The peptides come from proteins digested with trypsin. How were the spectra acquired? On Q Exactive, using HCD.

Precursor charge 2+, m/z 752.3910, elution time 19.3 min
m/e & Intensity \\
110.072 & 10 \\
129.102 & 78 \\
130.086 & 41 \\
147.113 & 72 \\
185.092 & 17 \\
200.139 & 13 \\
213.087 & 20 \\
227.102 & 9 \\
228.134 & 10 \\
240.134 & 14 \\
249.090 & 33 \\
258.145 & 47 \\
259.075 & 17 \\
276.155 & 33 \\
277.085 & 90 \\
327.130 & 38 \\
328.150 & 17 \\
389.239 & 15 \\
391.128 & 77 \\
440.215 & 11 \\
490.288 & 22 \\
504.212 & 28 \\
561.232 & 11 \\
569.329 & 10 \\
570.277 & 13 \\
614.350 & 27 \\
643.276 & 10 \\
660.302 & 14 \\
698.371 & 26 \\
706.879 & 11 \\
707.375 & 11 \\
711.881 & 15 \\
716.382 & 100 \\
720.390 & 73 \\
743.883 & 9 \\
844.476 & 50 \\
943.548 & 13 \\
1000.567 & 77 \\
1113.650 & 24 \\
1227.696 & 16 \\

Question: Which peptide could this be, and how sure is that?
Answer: M[Oxidation]ENLGVKPETLEK
Chance of being right: 99%

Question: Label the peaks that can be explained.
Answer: {"129.102": "y1-H2O", "130.086": "y1-NH3", "147.113": "y1", "200.139": "internal NL-CO", "213.087": "b2-CH4SO", "227.102": "internal PE", "228.134": "internal NL", "249.090": "a2", "258.145": "y2-H2O", "259.075": "b2-H2O", "276.155": "y2", "277.085": "b2", "327.130": "b3-CH4SO", "328.150": "internal PET", "389.239": "y3", "391.128": "b3", "440.215": "b4-CH4SO", "490.288": "y4", "504.212": "b4", "561.232": "b5", "570.277": "internal PETLE", "614.350": "y11(2+)", "643.276": "b6-NH3", "660.302": "b6", "698.371": "y6-H2O", "716.382": "y6", "720.390": "precursor-CH4SO(2+)", "743.883": "precursor-NH3(2+)", "844.476": "y7", "943.548": "y8", "1000.567": "y9", "1113.650": "y10", "1227.696": "y11"}

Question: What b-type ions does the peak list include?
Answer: b2, b3, b4, b5 and b6.

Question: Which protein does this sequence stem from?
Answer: Putative competence-damage inducible protein (cinA, A3DEA5, Acetivibrio thermocellus), residues 310 to 322.

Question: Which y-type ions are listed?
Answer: y1, y2, y3, y4, y6, y7, y8, y9, y10 and y11.